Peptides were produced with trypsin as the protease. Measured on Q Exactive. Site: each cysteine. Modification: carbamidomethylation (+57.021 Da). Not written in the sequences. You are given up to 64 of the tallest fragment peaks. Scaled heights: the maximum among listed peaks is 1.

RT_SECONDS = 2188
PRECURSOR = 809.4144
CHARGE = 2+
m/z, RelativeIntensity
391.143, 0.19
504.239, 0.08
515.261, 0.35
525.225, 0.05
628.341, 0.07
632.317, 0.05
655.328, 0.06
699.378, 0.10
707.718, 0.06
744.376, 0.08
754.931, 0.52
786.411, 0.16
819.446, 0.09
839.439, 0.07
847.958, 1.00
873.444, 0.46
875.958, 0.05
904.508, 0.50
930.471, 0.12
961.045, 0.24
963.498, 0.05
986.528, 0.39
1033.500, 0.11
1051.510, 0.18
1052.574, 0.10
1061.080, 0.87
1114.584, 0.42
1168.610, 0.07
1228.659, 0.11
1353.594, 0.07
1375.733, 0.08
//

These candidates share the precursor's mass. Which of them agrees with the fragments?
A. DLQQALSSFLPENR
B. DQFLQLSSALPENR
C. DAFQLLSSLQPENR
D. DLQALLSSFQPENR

B, sequence DQFLQLSSALPENR. A count of matched b and y ions gives 2 for A, 8 for B, 2 for C and 1 for D.

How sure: 0.99
Assignments: y(4) = 515.26, y(5) +L = 628.34, y(6) +A = 699.38, y(7) +S = 786.41, y(8) +S = 873.44, y(9) +L = 986.53, y(10) +Q = 1114.58, b(4) = 504.24